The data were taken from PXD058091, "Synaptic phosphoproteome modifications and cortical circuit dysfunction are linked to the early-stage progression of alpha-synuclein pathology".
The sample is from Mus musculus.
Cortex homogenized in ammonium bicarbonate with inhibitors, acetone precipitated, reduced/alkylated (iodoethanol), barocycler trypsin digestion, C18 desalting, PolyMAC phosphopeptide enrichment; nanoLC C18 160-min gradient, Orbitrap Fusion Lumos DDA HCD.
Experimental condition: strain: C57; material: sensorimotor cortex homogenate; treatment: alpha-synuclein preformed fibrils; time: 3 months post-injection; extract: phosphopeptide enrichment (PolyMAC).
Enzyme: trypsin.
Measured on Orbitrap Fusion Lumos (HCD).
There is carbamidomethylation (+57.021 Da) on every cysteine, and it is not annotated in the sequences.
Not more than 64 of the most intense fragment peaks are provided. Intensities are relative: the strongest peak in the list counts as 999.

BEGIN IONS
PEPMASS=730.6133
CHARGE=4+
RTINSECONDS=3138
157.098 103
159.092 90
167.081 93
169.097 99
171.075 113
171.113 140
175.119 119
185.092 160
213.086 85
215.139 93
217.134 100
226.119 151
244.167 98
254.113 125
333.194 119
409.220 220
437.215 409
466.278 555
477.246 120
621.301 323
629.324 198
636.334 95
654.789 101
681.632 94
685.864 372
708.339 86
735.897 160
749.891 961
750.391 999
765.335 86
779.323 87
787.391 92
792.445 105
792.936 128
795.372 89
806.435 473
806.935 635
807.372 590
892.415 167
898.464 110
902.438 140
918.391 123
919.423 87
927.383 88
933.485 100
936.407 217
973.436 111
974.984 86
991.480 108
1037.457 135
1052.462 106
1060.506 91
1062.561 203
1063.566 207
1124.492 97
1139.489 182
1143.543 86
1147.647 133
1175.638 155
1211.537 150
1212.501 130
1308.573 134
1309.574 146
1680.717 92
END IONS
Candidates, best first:
- VEAHPENNRPIIQIPSSTEGEGSGSWK, probability 0.99
PTMs: none | Elemental formula: C125H195N37O44 | Calculated monoisotopic mass: 2918.4159 Da | Bond coverage: 12 of 26 | Protein match: Phospholipid phosphatase-related protein type 4 (Plppr4, Q7TME0) | Species: Mus musculus | Precursor neutral mass: 2918.424 Da | Order not fixed by the main ion series: V1-H4, P5-I11, P15-S16, G20-E21, G22-S23, G24-S25, W26-K27
Annotation: y2 +WK at 333.194 | y4 +GS at 477.246 | y6 +GS at 621.301 | y8 +GE at 807.372 | y9 +E at 936.407 | y10 +T at 1037.457 | y11 +S at 1124.492 | y13 +PS at 1308.573 | y13²⁺ at 654.789 | b4 at 437.215 | b11²⁺ at 629.324 | b12²⁺ +I at 685.864 | b13²⁺ +Q at 749.891 | b14²⁺ +I at 806.435 | y9-H2O at 918.391 | b17-NH3²⁺ at 933.485 | a4 at 409.220 | int(PS-CO) at 157.098 | int(PS-H2O) at 167.081 | int(PS) at 185.092 | int(PENNRP) at 708.339 | imm W at 159.092 | b13²⁺ iso1 at 750.391 | b14²⁺ iso1 at 806.935 | y13 iso1 at 1309.574